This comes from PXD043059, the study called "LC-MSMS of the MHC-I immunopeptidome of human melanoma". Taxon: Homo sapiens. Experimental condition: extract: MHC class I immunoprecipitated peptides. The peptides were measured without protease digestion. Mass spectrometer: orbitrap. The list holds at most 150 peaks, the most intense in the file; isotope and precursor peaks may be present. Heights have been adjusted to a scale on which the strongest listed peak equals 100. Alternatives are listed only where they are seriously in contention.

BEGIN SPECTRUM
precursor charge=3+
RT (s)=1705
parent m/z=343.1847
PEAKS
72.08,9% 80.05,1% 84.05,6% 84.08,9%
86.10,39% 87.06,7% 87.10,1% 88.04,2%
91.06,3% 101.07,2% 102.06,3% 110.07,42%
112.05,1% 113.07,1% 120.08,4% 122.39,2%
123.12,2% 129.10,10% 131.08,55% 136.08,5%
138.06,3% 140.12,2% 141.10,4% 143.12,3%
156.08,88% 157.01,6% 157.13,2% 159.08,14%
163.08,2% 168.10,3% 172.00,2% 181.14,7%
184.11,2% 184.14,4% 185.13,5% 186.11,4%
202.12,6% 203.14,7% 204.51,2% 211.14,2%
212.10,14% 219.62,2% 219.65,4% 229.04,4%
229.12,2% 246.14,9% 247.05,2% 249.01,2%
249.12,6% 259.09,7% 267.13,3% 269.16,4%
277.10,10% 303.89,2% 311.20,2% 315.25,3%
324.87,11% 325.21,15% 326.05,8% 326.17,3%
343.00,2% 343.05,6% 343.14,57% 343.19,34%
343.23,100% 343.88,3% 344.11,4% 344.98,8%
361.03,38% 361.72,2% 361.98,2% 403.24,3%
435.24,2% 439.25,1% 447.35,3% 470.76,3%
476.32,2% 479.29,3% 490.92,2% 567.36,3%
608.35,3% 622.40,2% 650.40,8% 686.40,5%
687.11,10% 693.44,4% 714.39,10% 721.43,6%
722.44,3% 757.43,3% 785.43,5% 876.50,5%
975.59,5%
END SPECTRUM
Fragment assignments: {"86.10": "immonium L/I", "87.10": "immonium L/I M+1", "110.07": "immonium H", "131.08": "a2", "156.08": "y1", "159.08": "b2", "211.14": "int(PI)", "269.16": "y2", "361.72": "y6^2+", "403.24": "y7-CH4SO^2+", "435.24": "y7^2+", "470.76": "y8^2+", "479.29": "y4", "722.44": "y6"}
Putative IDs: {"SAM[Oxidation]SRPIIH": "secure, 99%"}
Calculated mass: 1026.5280 Da
Precursor error: +4.1 ppm
Bonds covered: 6 of 8
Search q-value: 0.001
Organism: Homo sapiens
Neutral mass: 1026.532 Da
Order not fixed by the main ion series: S4-R5, P6-I7